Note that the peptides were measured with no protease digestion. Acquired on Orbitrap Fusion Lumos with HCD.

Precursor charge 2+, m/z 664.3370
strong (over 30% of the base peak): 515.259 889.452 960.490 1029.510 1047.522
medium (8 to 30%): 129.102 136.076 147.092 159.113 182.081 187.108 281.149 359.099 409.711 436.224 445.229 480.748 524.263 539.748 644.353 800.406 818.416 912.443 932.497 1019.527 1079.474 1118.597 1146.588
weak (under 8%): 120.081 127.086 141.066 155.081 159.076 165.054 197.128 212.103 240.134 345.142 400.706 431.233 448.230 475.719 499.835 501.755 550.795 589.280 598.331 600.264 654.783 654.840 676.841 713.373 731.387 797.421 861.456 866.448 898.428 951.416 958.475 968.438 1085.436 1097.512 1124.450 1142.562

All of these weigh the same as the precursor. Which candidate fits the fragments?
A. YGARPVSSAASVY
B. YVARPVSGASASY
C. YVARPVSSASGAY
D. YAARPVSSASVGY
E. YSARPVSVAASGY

Option A. Looking at matched b and y ions, we get 14 for A, 2 for B, 2 for C, 2 for D and 2 for E.

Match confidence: 99%
Matched peaks: 182.081 = y1 | 281.149 = y2 | 448.230 = b4 | 644.353 = b6 | 731.387 = b7 | 818.416 = b8 | 409.711 = b8^2+ | 889.452 = b9 | 445.229 = b9^2+ | 960.490 = b10 | 480.748 = b10^2+ | 1047.522 = b11 | 524.263 = b11^2+ | 1146.588 = b12 | 713.373 = b7-18 | 800.406 = b8-18 | 400.706 = b8-18^2+ | 436.224 = b9-18^2+ | 1029.510 = b11-18 | 515.259 = b11-18^2+ | 861.456 = a9 | 932.497 = a10 | 1019.527 = a11 | 1118.597 = a12 | 141.066 = int. SA-18 | 159.076 = int. SA | 159.113 = int. VS-28 | 187.108 = int. VS | 197.128 = int. PV | 136.076 = imm Y